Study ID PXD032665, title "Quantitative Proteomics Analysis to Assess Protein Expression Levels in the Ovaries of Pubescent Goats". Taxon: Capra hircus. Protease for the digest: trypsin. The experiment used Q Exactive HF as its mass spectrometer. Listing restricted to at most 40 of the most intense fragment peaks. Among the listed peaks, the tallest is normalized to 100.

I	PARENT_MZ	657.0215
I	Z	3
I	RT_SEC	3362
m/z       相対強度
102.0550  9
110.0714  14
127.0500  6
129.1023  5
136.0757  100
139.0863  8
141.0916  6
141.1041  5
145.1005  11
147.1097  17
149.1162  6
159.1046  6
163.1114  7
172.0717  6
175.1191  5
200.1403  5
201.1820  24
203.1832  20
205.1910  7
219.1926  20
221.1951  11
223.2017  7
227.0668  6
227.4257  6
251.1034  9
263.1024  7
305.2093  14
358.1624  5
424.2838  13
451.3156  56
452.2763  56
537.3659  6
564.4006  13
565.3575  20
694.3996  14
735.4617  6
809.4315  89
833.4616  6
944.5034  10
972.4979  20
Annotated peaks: 102.0550 is immonium E; 136.0757 is immonium Y; 172.0717 is internal-GN; 263.1024 is internal-FD; 305.2093 is cleaved tag; 424.2838 is a1; 451.3156 is y1; 452.2763 is b1; 537.3659 is a2; 564.4006 is y2; 565.3575 is b2; 694.3996 is b3; 735.4617 is y4; 809.4315 is b4; 833.4616 is y5-17; 944.5034 is a5; 972.4979 is b5
Rank 1: (+304.21)-FLEDYFDGNLK(+304.21) (firm, 99%)
Modified residues: an iTRAQ 8-plex tag on the N-terminus and an iTRAQ 8-plex tag on K11 | Theoretical neutral mass: 1968.0454 Da | Precursor error: -1.4 ppm | Intensity explained: 67% | Cleavages seen: 8 of 10 | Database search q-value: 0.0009 | Observed mass: 1968.043 Da | Order not fixed by the main ion series: F6-D7, G8-N9